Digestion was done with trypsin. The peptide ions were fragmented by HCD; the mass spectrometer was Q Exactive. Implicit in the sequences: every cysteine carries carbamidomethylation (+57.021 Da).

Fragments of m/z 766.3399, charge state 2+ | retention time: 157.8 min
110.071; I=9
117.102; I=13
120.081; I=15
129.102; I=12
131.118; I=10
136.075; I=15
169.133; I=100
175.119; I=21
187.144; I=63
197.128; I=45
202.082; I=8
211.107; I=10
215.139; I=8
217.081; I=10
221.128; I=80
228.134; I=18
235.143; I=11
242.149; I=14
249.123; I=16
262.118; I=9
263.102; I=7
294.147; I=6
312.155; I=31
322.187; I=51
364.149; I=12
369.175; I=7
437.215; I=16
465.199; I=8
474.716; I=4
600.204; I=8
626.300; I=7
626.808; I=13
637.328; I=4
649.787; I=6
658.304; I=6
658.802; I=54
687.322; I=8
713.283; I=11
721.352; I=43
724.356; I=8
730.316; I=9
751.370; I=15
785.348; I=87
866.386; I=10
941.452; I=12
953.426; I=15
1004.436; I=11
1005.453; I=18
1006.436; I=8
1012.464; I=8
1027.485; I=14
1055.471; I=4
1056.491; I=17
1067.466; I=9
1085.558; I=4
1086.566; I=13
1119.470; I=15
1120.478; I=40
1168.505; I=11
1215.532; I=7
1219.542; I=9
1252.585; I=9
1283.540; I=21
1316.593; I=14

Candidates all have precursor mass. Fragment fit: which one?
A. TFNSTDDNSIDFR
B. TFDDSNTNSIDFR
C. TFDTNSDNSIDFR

C.

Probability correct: 99%
Identified fragments: 175.12 [y1] | 322.19 [y2] | 437.22 [y3] | 637.33 [y5] | 751.37 [y6] | 866.39 [y7] | 953.43 [y8] | 1067.47 [y9] | 1168.51 [y10] | 1283.54 [y11] | 249.12 [b2] | 364.15 [b3] | 465.20 [b4] | 221.13 [a2] | 120.08 [imm(F)]